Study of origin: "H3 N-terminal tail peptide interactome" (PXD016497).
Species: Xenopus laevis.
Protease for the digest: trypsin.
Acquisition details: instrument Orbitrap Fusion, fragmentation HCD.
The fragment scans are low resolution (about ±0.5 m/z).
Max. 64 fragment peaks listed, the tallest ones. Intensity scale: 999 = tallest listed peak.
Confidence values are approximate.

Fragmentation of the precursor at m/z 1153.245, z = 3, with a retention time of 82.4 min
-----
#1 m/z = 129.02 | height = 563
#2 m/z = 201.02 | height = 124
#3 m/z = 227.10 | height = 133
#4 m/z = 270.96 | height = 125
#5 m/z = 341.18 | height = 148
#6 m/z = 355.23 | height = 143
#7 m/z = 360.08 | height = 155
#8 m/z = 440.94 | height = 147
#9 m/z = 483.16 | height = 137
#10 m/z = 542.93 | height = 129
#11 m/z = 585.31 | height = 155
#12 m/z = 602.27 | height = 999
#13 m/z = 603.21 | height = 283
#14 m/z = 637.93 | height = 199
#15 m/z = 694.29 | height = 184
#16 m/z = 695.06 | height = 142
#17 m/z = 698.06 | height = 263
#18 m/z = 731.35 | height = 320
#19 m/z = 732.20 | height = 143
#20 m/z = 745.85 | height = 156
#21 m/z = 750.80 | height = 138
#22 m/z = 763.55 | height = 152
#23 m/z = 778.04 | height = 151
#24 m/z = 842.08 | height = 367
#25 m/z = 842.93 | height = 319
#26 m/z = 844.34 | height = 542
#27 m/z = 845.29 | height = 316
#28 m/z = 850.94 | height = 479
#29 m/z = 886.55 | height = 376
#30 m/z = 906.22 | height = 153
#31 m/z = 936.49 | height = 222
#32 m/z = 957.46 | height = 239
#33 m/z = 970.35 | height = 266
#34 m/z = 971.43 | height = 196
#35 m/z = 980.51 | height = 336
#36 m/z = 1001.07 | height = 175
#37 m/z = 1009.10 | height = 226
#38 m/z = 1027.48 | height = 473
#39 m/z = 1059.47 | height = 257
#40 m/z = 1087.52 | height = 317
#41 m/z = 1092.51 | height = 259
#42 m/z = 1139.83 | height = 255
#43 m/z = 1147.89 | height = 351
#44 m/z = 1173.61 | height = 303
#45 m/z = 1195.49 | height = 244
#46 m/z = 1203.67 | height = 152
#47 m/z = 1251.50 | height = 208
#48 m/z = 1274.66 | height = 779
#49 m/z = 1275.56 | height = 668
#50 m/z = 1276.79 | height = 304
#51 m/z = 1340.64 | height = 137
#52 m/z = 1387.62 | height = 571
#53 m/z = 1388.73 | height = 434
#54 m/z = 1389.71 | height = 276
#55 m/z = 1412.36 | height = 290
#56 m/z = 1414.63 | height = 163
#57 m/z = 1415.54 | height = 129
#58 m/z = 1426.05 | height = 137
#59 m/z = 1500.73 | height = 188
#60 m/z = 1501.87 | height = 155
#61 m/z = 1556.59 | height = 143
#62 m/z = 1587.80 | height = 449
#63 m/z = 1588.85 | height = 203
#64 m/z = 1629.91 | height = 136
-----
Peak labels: [(602.27, "y5"), (731.35, "y6"), (844.34, "y7"), (957.46, "y8"), (1173.61, "y10"), (1274.66, "y11"), (637.93, "y11^2"), (1387.62, "y12"), (694.29, "y12^2"), (1500.73, "y13"), (1587.80, "y14"), (980.51, "y18^2"), (1629.91, "y33^2"), (850.94, "b19^2"), (886.55, "b20^2"), (1092.51, "b24^2"), (1251.50, "b27^2"), (129.02, "y1-18"), (585.31, "y5-17"), (483.16, "b5-18"), (970.35, "b22-18^2"), (750.80, "b17^2 or y13^2"), (603.21, "y5 13C"), (732.20, "y6 13C"), (845.29, "y7 13C"), (1275.56, "y11 13C"), (1388.73, "y12 13C"), (1501.87, "y13 13C"), (1588.85, "y14 13C")]
Possible sequences:
1) KAPGFGGFGSSGGSSMSNSAVSLITDTIIEPEKTK: 90%
Theoretical neutral mass: 3456.7083 Da
Cleavages seen: 13 of 34
Neutral mass: 3456.713 Da